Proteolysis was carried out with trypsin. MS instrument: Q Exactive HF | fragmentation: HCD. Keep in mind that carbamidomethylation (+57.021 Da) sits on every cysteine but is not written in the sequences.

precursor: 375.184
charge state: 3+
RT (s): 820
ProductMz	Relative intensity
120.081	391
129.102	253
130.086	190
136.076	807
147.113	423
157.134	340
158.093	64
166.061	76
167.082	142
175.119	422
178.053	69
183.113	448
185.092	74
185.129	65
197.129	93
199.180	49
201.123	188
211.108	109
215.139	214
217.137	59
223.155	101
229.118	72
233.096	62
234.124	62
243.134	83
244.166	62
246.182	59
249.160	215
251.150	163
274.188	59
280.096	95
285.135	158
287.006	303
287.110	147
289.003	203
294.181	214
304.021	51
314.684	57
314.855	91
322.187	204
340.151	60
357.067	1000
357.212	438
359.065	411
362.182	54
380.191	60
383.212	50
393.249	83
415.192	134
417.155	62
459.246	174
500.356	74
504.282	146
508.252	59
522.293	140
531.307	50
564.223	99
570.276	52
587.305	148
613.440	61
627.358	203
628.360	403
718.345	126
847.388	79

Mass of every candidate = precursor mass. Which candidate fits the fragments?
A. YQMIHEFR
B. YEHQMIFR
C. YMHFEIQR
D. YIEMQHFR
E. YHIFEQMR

Best fit: D

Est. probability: 99%
Marked peaks:
m/z 175.119: y1 +R
m/z 322.187: y2 +F
m/z 459.246: y3 +H
m/z 587.305: y4 +Q
m/z 718.345: y5 +M
m/z 847.388: y6 +E
m/z 158.093: y1-NH3
m/z 570.276: y4-NH3
m/z 415.192: y6-H2O++
m/z 249.160: a2
m/z 120.081: F immonium
m/z 136.076: Y immonium